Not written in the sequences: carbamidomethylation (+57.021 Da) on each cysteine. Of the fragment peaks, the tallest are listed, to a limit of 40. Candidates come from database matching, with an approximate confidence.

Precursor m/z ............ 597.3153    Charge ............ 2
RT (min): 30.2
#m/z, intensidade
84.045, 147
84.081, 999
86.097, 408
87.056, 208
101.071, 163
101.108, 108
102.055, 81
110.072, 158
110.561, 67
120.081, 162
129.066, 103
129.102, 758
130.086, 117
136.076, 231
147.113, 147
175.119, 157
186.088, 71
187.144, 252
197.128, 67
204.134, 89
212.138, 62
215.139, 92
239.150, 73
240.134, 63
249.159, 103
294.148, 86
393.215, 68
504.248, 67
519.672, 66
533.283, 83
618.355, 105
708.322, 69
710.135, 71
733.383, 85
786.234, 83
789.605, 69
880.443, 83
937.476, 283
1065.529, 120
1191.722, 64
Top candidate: KQGFDSLATAR
Chance of being right: 0.99
Elemental formula: C51H84N16O17
Cleavages seen: 6 of 10
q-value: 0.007
Protein: Epoxide hydrolase 1 (LOC115596303, A0A671YVR0)
Protein positions: 343-353
Protein's organism: Sparus aurata
Observed mass: 1192.616 Da
What each peak is:
- 84.045: Q-NH3 immonium
- 84.081: K-NH3 immonium
- 86.097: L/I immonium
- 101.071: Q immonium
- 101.108: a_1
- 120.081: F immonium
- 175.119: y_1
- 239.150: b_2-H2O
- 240.134: b_2-NH3
- 618.355: y_6
- 733.383: y_7
- 880.443: y_8
- 937.476: y_9
- 1065.529: y_10

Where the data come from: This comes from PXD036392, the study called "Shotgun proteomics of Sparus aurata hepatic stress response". Source organism: Sparus aurata. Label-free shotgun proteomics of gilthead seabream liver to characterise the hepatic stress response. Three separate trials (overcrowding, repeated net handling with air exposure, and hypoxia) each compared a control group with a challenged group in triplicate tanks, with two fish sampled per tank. The peptides result from digestion with trypsin. Instrument used: Q Exactive.